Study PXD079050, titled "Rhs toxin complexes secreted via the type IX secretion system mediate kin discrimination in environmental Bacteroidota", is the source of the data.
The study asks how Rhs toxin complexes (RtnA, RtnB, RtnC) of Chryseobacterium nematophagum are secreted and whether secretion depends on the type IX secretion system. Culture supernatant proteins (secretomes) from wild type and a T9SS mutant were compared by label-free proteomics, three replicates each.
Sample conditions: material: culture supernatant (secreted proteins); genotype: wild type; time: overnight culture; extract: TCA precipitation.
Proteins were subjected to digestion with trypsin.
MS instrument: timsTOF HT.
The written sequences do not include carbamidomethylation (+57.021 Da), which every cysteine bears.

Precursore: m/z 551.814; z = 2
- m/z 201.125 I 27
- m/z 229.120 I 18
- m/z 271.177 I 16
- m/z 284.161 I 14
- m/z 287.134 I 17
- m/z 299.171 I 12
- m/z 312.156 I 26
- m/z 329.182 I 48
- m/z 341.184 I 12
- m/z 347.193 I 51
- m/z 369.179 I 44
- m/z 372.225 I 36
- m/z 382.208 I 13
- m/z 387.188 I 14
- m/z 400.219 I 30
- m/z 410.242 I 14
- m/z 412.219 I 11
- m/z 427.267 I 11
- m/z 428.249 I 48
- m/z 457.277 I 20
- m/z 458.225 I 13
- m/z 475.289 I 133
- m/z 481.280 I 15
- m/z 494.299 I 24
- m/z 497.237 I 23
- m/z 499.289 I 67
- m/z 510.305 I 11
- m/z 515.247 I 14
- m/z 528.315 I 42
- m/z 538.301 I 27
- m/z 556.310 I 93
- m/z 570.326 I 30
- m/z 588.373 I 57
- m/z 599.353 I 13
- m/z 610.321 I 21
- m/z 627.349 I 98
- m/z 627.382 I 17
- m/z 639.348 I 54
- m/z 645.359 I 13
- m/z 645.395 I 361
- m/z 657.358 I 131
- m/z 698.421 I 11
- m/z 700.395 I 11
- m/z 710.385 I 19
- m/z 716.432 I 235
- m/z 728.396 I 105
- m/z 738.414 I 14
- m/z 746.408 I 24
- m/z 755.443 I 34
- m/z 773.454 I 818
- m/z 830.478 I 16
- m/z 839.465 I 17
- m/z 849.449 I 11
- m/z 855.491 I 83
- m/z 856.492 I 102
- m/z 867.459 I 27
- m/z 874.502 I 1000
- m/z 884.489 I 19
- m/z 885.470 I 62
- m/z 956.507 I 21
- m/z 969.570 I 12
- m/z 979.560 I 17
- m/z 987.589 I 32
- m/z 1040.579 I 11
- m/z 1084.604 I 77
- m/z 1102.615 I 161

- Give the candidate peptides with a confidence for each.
  DLTGAGLKEAK
Conf.: secure, 99%

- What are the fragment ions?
  201.13 (a2), 229.12 (b2), 287.13 (internal-TGAG), 299.17 (internal-GAGL), 312.16 (b3-H2O), 329.18 (y3-H2O), 347.19 (y3), 369.18 (b4-H2O), 387.19 (b4), 428.25 (internal-GLKE), 457.28 (y4-H2O), 458.23 (b5), 475.29 (y4), 494.30 (y10²⁺), 497.24 (b6-H2O), 515.25 (b6), 588.37 (y5), 610.32 (b7-H2O), 627.38 (y6-H2O), 645.40 (y6), 698.42 (y7-H2O), 716.43 (y7), 738.41 (b8-H2O), 755.44 (y8-H2O), 773.45 (y8), 856.49 (y9-H2O), 867.46 (b9-H2O), 874.50 (y9), 885.47 (b9), 956.51 (b10), 969.57 (y10-H2O), 987.59 (y10), 1102.62 (precursor)

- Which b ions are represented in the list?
  b2, b4, b5, b6, b9 and b10.

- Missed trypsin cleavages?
  Missed after K8; count 1.

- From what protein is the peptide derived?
  Large ribosomal subunit protein bL12 (rplL, A0A3M7L5P5), residues 76 to 86.